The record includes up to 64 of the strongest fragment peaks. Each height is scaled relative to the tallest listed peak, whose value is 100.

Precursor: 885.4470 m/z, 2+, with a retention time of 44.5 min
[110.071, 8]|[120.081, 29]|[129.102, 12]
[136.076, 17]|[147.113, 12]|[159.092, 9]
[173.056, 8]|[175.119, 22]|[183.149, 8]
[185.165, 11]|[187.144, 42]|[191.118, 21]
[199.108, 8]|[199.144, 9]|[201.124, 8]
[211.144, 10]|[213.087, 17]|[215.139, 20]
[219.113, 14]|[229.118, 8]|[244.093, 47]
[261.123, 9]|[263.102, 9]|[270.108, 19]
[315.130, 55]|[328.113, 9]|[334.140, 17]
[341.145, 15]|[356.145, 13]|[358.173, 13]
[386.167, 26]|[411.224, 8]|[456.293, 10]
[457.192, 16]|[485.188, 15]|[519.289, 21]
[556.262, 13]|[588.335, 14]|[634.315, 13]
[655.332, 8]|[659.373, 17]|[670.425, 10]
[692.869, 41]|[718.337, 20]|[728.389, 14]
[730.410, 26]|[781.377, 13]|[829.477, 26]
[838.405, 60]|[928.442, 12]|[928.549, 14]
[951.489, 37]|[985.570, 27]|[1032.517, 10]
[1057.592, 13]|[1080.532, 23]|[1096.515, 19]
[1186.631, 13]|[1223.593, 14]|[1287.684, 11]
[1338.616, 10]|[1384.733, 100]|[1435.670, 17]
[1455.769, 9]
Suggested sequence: DGAAAPTEEVVAAGLEAAK
Confidence in the match: 99%
Not ruled out: -
PTMs: none
Chemical formula: C75H124N20O29
Calculated mass: 1768.8843 Da
Share of listed intensity explained: 43%
Bond coverage: 13 of 18
Measured neutral mass: 1768.879 Da
Matched peaks: 147.113 y_1 | 588.335 y_6 | 659.373 y_7 | 730.410 y_8 | 829.477 y_9 | 928.549 y_10 | 1057.592 y_11 | 1186.631 y_12 | 1287.684 y_13 | 1384.733 y_14 | 692.869 y_14++ | 1455.769 y_15 | 728.389 y_15++ | 173.056 b_2 | 244.093 b_3 | 315.130 b_4 | 386.167 b_5 | 129.102 y_1-H2O | 201.124 y_2-NH3 | 358.173 a_5 | 457.192 int. PTEE | 556.262 int. PTEEV | 655.332 int. PTEEVV

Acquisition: Protease: trypsin. The peptide ions were fragmented by HCD; the mass spectrometer was Orbitrap Exploris 480.